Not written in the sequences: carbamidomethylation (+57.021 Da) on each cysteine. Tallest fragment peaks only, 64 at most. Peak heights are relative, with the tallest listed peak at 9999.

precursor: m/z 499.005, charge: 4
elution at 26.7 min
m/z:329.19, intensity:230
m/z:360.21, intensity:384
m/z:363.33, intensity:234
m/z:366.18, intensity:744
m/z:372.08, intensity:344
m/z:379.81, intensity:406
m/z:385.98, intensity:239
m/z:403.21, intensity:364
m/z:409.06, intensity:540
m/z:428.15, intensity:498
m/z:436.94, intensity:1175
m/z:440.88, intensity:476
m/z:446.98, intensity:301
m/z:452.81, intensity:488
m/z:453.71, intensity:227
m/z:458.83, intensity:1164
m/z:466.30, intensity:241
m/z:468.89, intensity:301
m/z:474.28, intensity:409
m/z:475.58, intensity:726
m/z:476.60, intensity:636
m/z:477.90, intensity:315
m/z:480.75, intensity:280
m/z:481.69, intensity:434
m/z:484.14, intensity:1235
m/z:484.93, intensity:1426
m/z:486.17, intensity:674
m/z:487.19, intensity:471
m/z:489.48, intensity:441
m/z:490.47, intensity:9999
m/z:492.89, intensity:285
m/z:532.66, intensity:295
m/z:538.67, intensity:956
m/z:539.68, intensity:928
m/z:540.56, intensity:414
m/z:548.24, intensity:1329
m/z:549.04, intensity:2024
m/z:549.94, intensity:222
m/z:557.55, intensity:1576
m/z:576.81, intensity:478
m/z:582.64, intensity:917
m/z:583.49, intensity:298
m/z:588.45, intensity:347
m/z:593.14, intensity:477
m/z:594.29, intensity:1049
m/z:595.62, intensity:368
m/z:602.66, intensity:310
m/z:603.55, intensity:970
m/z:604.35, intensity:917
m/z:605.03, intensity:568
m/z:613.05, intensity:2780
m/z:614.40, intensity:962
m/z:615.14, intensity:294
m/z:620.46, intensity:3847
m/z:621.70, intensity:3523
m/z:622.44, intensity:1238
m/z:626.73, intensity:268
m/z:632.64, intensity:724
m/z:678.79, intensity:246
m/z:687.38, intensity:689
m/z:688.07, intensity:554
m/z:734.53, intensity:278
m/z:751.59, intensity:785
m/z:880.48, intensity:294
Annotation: {"b_5": 620.46, "y_10-H2O++": 613.05, "y_9++": 557.55, "y_7++": 436.94, "y_5-H2O or b_5-NH3": 603.55, "b_6": 751.59, "b_7": 880.48, "b_3": 363.33}
Hits:
1. K[+6.0201]LDQEMEQLNHHTTTR[+6.0201] 0.99
PTMs: a heavy SILAC label on K1 and a heavy SILAC label on R16 | Formula: C69[13C]12H133N27O29S | Calculated mass: 1991.9886 Da | Explained intensity: 21% | Backbone bonds with an ion: 5 of 15 | Observed mass: 1991.991 Da | Order taken from the database: K1-D3, Q4-E5, Q8-L9, N10-R16

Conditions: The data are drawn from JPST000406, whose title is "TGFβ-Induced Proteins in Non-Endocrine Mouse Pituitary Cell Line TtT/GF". The sample material stems from Mus musculus. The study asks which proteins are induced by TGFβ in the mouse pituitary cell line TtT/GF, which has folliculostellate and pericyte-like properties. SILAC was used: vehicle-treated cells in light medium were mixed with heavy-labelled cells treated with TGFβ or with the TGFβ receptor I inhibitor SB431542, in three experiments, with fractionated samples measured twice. Experimental condition: strain: TtT/GF; material: cultured cells; silac mix: vehicle (light) and TGFβ (heavy); fraction: fraction 13. The digesting enzyme was trypsin. MS/MS acquired on LTQ Orbitrap. Fragment m/z values are accurate only to about 0.5.